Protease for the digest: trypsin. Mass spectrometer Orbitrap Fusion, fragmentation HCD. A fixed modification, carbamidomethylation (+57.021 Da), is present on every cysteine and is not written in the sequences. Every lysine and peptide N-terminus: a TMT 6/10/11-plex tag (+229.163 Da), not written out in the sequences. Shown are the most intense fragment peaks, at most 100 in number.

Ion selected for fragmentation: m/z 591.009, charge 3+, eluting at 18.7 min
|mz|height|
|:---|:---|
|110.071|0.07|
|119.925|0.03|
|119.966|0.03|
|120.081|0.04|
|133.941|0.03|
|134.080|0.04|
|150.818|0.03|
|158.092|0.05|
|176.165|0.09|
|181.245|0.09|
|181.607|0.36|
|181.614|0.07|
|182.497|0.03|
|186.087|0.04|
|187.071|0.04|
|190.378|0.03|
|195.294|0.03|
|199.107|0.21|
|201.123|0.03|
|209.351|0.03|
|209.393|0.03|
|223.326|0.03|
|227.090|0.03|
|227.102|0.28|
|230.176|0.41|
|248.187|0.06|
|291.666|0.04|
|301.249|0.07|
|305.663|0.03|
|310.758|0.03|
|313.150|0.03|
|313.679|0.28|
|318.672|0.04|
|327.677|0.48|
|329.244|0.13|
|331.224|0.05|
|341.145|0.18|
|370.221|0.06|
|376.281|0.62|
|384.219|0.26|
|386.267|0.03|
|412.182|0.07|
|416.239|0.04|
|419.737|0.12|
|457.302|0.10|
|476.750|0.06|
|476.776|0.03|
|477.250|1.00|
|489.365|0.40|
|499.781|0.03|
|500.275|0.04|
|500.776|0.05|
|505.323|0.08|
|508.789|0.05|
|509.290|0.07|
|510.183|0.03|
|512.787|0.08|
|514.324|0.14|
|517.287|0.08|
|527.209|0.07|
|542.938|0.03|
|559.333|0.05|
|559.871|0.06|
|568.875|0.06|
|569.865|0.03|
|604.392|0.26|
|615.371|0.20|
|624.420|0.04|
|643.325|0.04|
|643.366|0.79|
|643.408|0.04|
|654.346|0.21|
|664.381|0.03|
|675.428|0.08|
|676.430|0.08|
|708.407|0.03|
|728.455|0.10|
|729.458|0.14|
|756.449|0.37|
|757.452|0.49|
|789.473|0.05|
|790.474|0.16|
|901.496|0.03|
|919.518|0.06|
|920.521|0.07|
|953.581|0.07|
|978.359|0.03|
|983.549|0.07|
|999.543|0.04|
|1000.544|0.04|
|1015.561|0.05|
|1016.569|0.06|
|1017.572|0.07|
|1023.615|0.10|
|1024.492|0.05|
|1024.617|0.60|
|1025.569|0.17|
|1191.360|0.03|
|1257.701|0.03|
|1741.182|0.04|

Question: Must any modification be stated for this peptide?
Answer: No modifications to list.

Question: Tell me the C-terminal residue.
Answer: K (lysine).

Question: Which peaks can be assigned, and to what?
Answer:
643.366 b4
376.281 y1
489.365 y2
756.449 b5
604.392 y3
615.371 a4
514.324 b3
329.244 b1
457.302 b2
728.455 a5
675.428 y4
301.249 a1
1017.572 y7 iso2
1016.569 y7 iso1
1015.561 y7
789.473 y5
499.781 y7-NH3²⁺
1257.701 y9
901.496 y6-NH3

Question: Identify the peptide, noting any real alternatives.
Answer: {"VQGEIPENADLK": 0.99}

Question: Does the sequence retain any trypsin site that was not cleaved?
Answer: It has none.

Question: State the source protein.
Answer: 33 kDa chaperonin (hslO, P0A6Y7), residues 94 to 105.

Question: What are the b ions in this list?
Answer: b1, b2, b3, b4 and b5.

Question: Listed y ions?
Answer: y1, y2, y3, y4, y5, y7 and y9.